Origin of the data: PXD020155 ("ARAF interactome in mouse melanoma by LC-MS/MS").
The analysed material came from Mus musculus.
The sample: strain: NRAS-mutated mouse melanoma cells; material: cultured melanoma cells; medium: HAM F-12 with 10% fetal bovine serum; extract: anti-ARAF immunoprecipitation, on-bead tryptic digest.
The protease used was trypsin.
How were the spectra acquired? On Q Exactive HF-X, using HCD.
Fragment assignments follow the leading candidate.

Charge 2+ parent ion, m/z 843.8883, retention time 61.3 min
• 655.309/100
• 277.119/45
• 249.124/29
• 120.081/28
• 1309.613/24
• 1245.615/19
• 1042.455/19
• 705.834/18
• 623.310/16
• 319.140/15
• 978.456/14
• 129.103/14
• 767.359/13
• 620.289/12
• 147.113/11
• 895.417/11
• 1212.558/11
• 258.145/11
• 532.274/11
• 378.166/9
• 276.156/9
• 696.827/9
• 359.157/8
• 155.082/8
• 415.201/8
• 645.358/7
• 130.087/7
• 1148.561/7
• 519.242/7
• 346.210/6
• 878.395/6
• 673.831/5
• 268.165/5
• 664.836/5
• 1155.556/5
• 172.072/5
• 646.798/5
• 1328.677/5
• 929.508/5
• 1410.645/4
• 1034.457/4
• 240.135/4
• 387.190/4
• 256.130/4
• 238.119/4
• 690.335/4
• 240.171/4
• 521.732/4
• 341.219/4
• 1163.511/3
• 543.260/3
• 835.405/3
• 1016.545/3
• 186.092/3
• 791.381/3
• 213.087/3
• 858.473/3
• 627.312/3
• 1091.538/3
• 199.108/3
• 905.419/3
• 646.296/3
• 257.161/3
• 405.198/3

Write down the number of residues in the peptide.
It has 14 residues.

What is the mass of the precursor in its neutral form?
It comes to 1685.762 Da, via (m/z − 1.00728) × 2.

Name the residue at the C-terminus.
Lysine, written K.

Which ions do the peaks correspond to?
imm F: 120.081
y1-H2O+: 129.103
y1-NH3+: 130.087
y1+: 147.113
int PG: 155.082
int TP: 199.108
int TPG-H2O: 238.119
a2+: 249.124
int TPG: 256.130
y2-H2O+: 258.145
int PGI: 268.165
y2+: 276.156
b2+: 277.119
b3+: 378.166
y3-H2O+: 387.190
y3+: 405.198
int PGIM(ox): 415.201
y4+: 519.242
y8++: 521.732
int PGIM(ox)Q: 543.260
y5+: 620.289
y11-CH4SO++: 623.310
b6-H2O+: 627.312
y11-NH3++: 646.798
y11++: 655.309
y12-CH4SO++: 673.831
y12-H2O++: 696.827
y12++: 705.834
y6+: 767.359
y7-NH3+: 878.395
y7+: 895.417
y8-CH4SO+: 978.456
y8+: 1042.455
y9-CH4SO+: 1091.538
y10-CH4SO+: 1148.561
y10+: 1212.558
y11-CH4SO+: 1245.615
y11+: 1309.613

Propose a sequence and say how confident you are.
FETPGIM(ox)QFTNEEK
How sure: confident

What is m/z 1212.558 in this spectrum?
m/z 1212.558 = y10+; the last 10 residues (GIMQFTNEEK), charge 1+.

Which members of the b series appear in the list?
b2 and b3.